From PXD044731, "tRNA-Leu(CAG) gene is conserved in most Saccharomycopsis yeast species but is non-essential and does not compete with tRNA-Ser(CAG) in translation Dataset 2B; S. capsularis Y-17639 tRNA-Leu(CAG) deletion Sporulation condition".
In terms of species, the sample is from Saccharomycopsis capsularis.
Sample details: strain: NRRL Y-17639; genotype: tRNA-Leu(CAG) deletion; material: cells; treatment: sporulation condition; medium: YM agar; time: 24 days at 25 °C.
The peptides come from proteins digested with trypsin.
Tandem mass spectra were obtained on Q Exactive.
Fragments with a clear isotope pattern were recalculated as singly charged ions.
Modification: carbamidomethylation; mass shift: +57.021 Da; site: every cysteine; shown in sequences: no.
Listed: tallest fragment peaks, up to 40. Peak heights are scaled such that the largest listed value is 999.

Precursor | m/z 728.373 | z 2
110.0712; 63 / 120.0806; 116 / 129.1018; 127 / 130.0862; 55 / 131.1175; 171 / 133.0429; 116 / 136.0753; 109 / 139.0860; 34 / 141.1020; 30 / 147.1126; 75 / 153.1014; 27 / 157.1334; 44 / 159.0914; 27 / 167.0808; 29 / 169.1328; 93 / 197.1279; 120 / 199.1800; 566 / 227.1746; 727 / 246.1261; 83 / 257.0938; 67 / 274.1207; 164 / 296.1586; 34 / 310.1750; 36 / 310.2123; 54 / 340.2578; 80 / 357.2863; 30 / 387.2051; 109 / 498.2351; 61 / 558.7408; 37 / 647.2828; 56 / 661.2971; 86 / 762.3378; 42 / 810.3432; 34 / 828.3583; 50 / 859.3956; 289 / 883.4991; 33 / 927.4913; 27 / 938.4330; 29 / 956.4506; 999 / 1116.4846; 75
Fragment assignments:
147.1126  y1 +K
310.1750  y2 +Y
498.2351  y4 +GM
661.2971  y5 +Y
762.3378  y6 +T
859.3956  y7 +P
956.4506  y8 +P
1116.4846  y9 +C
558.7408  y9++
227.1746  b2 +LI
340.2578  b3 +I
129.1018  y1-H2O
130.0862  y1-NH3
938.4330  y8-H2O
199.1800  a2
246.1261  IC-CO internal
274.1207  IC internal
296.1586  PPT internal
387.2051  IIC internal
647.2828  PPTYGM internal
133.0429  C(cam) immonium
136.0753  Y immonium
Possible identities:
- LIICPPTYGMYK (secure)
PTMs: only the fixed ones | Chemical formula: C68H106N14O17S2 | Calculated mass: 1454.7302 Da | Explained intensity: 79% | Bond coverage: 9 of 11 | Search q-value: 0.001 | Protein: histidinol-phosphate transaminase (DASC09_032070, A0AAV5QMN8) | Location: 128-139 | Measured neutral mass: 1454.731 Da | Cleavage: one end was not made by the enzyme | Residues the ladder does not order: G9-M10